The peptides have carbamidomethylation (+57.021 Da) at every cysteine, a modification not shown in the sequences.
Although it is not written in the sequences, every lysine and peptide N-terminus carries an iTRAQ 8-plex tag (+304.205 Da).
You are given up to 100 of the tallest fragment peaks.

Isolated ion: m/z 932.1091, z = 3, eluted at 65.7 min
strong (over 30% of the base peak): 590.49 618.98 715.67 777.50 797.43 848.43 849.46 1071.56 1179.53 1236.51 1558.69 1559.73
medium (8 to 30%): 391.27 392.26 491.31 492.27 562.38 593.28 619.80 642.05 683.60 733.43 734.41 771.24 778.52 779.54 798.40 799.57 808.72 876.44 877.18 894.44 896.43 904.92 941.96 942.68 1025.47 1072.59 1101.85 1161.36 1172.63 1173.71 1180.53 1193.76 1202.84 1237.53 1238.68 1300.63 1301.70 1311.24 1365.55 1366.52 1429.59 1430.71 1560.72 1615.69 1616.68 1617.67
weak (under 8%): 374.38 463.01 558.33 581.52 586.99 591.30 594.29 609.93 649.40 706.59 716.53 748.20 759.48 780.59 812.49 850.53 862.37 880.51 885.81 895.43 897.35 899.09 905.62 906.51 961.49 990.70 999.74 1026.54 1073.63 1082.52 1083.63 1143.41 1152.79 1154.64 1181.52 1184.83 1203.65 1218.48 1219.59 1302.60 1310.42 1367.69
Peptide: SVASQFFTQEEGPGIDGM(+15.99)TTSER, probability 0.99
Mods: oxidation on M18 | Chemical formula: C111[13C]7H184N31[15N]O44S | Precursor error: -0.5 ppm | Matched intensity: 62% | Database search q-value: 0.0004 | Protein: Symplekin scaffold protein (Sympk, A0A0G2K1E5) | Location: 131-153 | Stretches of unproven order: S1-V2, G17-M18, S21-R23
Peak labels:
391.27: y3
492.27: y4
593.28: y5
797.43: y7
1025.47: y9
1082.52: y10
1179.53: y11
590.49: y11^2
1236.51: y12
618.98: y12^2
1365.55: y13
683.60: y13^2
862.37: y16^2
491.31: b2
562.38: b3
649.40: b4
777.50: b5
1071.56: b7
1172.63: b8
1300.63: b9
1429.59: b10
1558.69: b11
1615.69: b12
808.72: b12^2
941.96: b15^2
1101.85: b18^2
1202.84: b20^2
894.44: y8-18
1218.48: y12-18
759.48: b5-18
1154.64: b8-18
876.44: b14-18^2
1193.76: b20-18^2 or y22-17^2
594.29: y5+i
778.52: b5+i
798.40: y7+i
1026.54: y9+i
1072.59: b7+i
1173.71: b8+i
1180.53: y11+i
1219.59: y12-18+i
1237.53: y12+i
1301.70: b9+i
1366.52: y13+i
1430.71: b10+i
1559.73: b11+i
1616.68: b12+i

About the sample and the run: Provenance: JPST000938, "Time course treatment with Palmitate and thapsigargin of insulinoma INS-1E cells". Sample from Rattus rattus. Recorded for this sample: material: INS-1E insulinoma cells; strain: INS-1E. Proteolysis was carried out with trypsin. Run on LTQ Orbitrap Velos, fragmented with CID. Fragments were measured at unit resolution, so match them within 0.5 m/z.